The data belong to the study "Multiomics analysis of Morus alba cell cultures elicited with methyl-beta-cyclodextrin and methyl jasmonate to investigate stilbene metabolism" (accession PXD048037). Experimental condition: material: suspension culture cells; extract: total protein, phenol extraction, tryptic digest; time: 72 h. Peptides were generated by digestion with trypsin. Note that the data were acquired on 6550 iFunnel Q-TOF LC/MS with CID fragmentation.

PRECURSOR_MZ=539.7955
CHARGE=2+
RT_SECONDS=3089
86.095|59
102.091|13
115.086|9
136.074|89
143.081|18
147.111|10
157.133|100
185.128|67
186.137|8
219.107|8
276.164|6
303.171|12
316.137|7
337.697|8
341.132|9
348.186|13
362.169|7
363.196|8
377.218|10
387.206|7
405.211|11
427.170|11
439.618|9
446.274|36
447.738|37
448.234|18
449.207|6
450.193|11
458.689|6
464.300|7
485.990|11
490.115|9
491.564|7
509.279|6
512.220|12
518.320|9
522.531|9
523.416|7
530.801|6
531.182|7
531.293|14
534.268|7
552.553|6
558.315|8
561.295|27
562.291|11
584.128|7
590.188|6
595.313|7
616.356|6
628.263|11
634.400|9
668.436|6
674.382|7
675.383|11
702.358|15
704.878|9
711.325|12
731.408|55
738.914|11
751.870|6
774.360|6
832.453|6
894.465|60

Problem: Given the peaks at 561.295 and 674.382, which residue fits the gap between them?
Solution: Observed difference: 113.087. Matching residue: leucine or isoleucine (L/I). Residue mass: 113.084.

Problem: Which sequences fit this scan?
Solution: ALYGIDGITR
Chance of being right: 0.90
Runners-up: none

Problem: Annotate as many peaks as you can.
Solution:
imm. L/I	86.095
imm. Y	136.074
a2	157.133
b2	185.128
y2	276.164
y6 2+	337.697
b3	348.186
a4	377.218
b4-H2O	387.206
b4	405.211
y4	446.274
y8 2+	447.738
p-H2O 2+	530.801
p-NH3 2+	531.293
y5	561.295
y6	674.382
y7	731.408
y8	894.465

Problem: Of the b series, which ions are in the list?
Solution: b2, b3 and b4.

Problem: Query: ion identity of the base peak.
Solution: Ion a2 is the peak at m/z 157.133: the first 2 residues (AL), charge 1+, minus CO.

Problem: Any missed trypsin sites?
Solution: It has none.